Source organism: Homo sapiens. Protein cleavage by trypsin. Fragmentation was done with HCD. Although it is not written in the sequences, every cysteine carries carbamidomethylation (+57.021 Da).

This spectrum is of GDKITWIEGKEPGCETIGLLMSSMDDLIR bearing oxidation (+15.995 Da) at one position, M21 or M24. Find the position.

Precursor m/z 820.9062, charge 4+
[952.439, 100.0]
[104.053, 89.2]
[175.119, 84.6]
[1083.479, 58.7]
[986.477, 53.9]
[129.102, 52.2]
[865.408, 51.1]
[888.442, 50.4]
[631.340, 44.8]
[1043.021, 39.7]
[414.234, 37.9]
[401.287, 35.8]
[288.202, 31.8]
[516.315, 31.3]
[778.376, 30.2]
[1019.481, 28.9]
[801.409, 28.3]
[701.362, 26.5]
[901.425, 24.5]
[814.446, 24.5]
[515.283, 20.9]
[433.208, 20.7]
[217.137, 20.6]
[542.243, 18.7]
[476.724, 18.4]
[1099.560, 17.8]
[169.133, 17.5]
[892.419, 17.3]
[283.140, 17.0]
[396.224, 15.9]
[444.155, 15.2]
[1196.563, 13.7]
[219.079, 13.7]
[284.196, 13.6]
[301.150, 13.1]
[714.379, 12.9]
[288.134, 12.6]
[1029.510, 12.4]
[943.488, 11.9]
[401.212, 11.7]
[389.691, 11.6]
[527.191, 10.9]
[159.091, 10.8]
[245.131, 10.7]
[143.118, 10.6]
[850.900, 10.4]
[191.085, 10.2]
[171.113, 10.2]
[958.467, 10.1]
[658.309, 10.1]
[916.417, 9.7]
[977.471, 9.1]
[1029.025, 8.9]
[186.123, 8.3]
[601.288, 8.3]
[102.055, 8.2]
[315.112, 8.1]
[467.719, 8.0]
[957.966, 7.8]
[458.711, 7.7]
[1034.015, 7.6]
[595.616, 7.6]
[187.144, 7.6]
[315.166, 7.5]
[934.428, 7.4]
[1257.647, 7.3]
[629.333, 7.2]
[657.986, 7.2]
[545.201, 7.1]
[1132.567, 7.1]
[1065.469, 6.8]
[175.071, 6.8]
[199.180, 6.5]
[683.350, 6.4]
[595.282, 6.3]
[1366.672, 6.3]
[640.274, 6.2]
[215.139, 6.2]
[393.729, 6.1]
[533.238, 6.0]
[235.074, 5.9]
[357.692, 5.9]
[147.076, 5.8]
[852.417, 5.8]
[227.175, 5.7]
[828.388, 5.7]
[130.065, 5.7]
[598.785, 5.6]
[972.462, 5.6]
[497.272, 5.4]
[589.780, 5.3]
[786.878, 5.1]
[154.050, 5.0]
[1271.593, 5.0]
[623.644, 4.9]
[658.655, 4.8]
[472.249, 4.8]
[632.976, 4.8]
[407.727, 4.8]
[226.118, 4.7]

The modification is on M24: GDKITWIEGKEPGCETIGLLMSSM(+15.99)DDLIR. Modification at M24 explains y6 at 778.376, y7 at 865.408 and y8 at 952.439; modification at M21 does not.

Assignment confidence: confident, 99%
Annotation: E immonium at 102.055 | M immonium at 104.053 | int. IG-CO at 143.118 | int. SS-CO at 147.076 | W immonium at 159.091 | int. IG at 171.113 | int. SS at 175.071 | y1 at 175.119 | int. GK at 186.123 | int. IT-CO at 187.144 | int. MS-CO at 191.085 | int. LL-CO at 199.180 | int. IT at 215.139 | int. LM-CO at 217.137 | int. MS at 219.079 | int. LL at 227.175 | int. SM(+15.99) at 235.074 | int. LM at 245.131 | b3-H2O at 283.140 | int. IGL at 284.196 | int. TW at 288.134 | y2 at 288.202 | b3 at 301.150 | int. PGC at 315.112 | int. EGK at 315.166 | y6-CH4SO++ at 357.692 | y6++ at 389.691 | b4-H2O at 396.224 | y7-CH4SO++ at 401.212 | y3 at 401.287 | b7++ at 407.727 | b4 at 414.234 | y7++ at 433.208 | int. EPGC at 444.155 | y8-H2O++ at 467.719 | b8++ at 472.249 | y8++ at 476.724 | b5-H2O at 497.272 | b5 at 515.283 | y4 at 516.315 | y9-H2O++ at 533.238 | y9++ at 542.243 | int. PGCET at 545.201 | y10-H2O++ at 589.780 | y10++ at 598.785 | b16+++ at 601.288 | b11++ at 629.333 | y5 at 631.340 | b18+++ at 657.986 | b6-H2O at 683.350 | b6 at 701.362 | y6-CH4SO at 714.379 | y6 at 778.376 | y7-CH4SO at 801.409 | b7 at 814.446 | b15++ at 850.900 | y7 at 865.408 | y8-CH4SO at 888.442 | b16-H2O++ at 892.419 | b16++ at 901.425 | y8-H2O at 934.428 | b8 at 943.488 | y8 at 952.439 | b17++ at 957.966 | b17++ 13C at 958.467 | b18-H2O++ at 977.471 | b18++ at 986.477 | y9-CH4SO at 1019.481 | b19-H2O++ at 1034.015 | b19++ at 1043.021 | y9-H2O at 1065.469 | y9 at 1083.479 | b20++ at 1099.560 | y10-CH4SO at 1132.567 | y10 at 1196.563 | b11 at 1257.647 | y12 at 1366.672